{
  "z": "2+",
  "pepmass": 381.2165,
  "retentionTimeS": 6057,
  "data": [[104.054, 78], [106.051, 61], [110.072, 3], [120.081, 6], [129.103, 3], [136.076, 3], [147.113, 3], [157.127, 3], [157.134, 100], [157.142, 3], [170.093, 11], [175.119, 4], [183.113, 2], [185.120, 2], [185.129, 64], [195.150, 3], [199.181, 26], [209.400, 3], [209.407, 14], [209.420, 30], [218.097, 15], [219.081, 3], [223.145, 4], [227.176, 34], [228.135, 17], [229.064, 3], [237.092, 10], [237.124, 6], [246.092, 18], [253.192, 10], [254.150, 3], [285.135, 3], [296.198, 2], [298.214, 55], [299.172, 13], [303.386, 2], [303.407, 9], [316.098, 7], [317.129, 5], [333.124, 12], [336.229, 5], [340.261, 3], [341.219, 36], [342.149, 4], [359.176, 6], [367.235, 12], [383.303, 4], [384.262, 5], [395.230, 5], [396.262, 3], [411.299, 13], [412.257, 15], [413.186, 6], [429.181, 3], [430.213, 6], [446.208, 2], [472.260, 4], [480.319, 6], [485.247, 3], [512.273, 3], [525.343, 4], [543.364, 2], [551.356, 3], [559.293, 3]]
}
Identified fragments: y(1) at 106.051 | y(2) at 237.092 | b(2) at 185.129 | b(3) at 298.214 | b(4) at 411.299 | b(5) at 525.343 | y(2)-H2O at 219.081 | y(3)-H2O at 333.124 | y(4)-H2O at 446.208 | y(5)-H2O at 559.293 | a(2) at 157.134 | a(4) at 383.303 | int II-CO at 199.181 | int NM-CO at 218.097 | int II at 227.176 | int LN at 228.135 | int NM at 246.092 | int IIL at 340.261 | int ILN at 341.219 | int LNM at 359.176 | int ILNM at 472.260 | imm M at 104.054
Candidate sequences: {"AIILNMS": "90%"}
Modified residues: none | Monoisotopic mass: 760.4153 Da | Share of listed intensity explained: 70% | Bonds covered: 5 of 6 | Neutral mass: 760.418 Da | Residues the ladder does not order: A1-I2

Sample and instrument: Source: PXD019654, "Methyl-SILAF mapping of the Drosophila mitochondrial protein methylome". The specimen is from Drosophila melanogaster. Proteins were proteolysed with trypsin. Fragmentation by HCD.